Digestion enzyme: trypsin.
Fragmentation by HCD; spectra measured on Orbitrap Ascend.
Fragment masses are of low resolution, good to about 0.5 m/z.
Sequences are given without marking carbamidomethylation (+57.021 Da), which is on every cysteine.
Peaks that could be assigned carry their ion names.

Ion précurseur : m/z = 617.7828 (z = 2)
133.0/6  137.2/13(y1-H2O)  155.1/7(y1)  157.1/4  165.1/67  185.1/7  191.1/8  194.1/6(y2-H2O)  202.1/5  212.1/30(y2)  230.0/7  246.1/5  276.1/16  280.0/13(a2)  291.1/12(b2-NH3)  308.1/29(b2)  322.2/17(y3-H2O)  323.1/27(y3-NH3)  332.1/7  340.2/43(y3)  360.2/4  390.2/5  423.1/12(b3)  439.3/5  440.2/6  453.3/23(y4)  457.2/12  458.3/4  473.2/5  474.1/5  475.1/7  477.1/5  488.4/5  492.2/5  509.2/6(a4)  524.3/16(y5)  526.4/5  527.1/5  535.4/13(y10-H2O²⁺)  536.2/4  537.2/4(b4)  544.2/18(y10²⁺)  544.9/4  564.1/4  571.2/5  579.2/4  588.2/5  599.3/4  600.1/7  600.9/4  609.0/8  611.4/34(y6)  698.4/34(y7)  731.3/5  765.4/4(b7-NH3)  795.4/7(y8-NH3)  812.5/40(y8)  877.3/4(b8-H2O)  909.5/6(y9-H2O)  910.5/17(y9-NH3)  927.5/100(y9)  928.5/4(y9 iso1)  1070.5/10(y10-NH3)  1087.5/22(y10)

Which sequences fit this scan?
FCDNSSAIQGK(+8)
Reliability: 99%
Alternative assignments: none in contention

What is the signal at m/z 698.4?
m/z 698.4: y7, the last 7 residues (SSAIQGK), charge 1+.

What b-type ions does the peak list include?
b2, b3 and b4.

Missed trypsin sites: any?
Zero missed sites.

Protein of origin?
Phosphoribosylformylglycinamidine synthase (PFAS, O15067), residues 269 to 279.